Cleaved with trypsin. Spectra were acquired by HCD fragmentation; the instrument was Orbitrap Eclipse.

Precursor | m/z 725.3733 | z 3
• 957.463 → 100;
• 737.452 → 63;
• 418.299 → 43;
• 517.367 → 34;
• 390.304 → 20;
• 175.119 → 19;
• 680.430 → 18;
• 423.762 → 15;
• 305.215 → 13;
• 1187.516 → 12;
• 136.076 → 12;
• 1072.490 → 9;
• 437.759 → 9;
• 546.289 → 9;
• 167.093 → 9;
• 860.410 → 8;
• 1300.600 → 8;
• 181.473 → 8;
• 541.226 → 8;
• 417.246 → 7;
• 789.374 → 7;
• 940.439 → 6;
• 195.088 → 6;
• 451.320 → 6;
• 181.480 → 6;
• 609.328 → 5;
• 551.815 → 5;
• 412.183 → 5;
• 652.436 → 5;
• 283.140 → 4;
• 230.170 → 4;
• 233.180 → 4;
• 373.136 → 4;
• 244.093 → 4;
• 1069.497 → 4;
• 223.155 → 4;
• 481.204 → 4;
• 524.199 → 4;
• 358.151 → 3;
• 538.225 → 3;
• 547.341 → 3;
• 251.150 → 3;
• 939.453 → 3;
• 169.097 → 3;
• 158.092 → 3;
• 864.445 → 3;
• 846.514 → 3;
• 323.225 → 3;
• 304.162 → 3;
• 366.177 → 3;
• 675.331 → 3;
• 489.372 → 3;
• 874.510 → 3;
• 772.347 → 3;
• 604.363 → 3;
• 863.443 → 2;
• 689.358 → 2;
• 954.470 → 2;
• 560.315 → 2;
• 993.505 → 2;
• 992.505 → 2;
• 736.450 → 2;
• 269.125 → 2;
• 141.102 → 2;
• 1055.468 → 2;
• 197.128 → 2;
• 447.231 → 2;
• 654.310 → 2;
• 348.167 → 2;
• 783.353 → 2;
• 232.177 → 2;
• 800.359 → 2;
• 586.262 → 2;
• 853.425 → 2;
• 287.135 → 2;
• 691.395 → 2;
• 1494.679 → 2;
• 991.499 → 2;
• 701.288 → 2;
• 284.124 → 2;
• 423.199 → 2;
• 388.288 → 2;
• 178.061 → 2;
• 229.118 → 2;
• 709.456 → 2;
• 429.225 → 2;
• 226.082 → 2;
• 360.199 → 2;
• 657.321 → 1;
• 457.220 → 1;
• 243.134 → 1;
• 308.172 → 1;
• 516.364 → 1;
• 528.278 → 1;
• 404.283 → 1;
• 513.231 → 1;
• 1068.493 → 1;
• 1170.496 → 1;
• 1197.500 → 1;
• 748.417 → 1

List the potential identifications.
  (tmtpro)-IVYGHLDDPANQ(deam)EIER, high

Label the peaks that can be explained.
136.076 = immonium Y; 141.102 = internal-PA-CO; 158.092 = y1-NH3; 167.093 = internal-GH-CO; 169.097 = internal-PA; 175.119 = y1; 195.088 = internal-GH; 223.155 = internal-HL-CO; 229.118 = internal-LD; 243.134 = internal-EI; 244.093 = internal-NQ(deam); 251.150 = internal-HL; 283.140 = internal-PAN; 284.124 = internal-DPA; 287.135 = y2-NH3; 304.162 = y2; 305.215 = intact tag; 308.172 = internal-GHL; 358.151 = internal-YGH; 366.177 = internal-HLD; 373.136 = internal-NQ(deam)E; 390.304 = a1; 412.183 = internal-PANQ(deam); 417.246 = y3; 418.299 = b1; 423.199 = internal-GHLD; 437.759 = b5++; 457.220 = internal-VYGH; 481.204 = internal-HLDD; 489.372 = a2; 517.367 = b2; 528.278 = y4-H2O; 541.226 = internal-PANQ(deam)E; 546.289 = y4; 551.815 = b7++; 609.328 = b8++; 652.436 = a3; 654.310 = internal-PANQ(deam)EI; 657.321 = y5-H2O; 675.331 = y5; 680.430 = b3; 709.456 = a4; 737.452 = b4; 772.347 = y6-NH3; 789.374 = y6; 846.514 = a5; 860.410 = y7; 874.510 = b5; 939.453 = y8-H2O; 940.439 = y8-NH3; 957.463 = y8; 991.499 = b15-H2O++; 1055.468 = y9-NH3; 1072.490 = y9; 1170.496 = y10-NH3; 1187.516 = y10; 1300.600 = y11; 1494.679 = y13